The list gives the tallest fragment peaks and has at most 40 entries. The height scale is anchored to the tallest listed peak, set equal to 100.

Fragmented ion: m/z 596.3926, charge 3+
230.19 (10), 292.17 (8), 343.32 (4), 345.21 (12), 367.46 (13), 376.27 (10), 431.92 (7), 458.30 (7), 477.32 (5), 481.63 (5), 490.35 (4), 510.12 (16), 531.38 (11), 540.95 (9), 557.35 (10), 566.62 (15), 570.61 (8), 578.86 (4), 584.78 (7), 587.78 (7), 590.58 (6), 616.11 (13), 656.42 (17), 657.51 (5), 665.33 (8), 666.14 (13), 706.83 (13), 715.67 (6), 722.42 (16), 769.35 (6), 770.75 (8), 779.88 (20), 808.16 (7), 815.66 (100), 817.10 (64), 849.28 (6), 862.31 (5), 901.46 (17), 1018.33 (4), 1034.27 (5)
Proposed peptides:
1. [TMT6plex]-DIVVLGVEK[TMT6plex]K[TMT6plex]: 0.99
Chemical formula: C74[13C]12H150N15[15N]3O21 | Matched intensity: 33% | Bond coverage: 8 of 9 | Protein match: Proteasome subunit alpha type-7 (PSMA7, O14818) | Position in protein: 39-48
Assignments:
* 376.27 = y1
* 367.46 = y2^2
* 431.92 = y3^2
* 510.12 = y5^2
* 566.62 = y6^2
* 616.11 = y7^2
* 665.33 = y8^2
* 722.42 = y9^2
* 345.21 = b1
* 458.30 = b2
* 557.35 = b3
* 656.42 = b4
* 706.83 = b9^2
* 590.58 = precursor-18^3
* 657.51 = b4+i

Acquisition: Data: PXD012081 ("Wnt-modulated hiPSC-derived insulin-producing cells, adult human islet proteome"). Biological source: Homo sapiens. Sample details: run type: fraction series; material: hiPSC-derived pancreatic endocrine cells and adult pancreatic islets (mixed in TMT pool); extract: basic pH reversed-phase peptide fraction. Digestion was done with trypsin. Fragmentation by CID; spectra measured on Orbitrap Fusion. Low-resolution MS/MS; allow 0.5 m/z on fragment masses.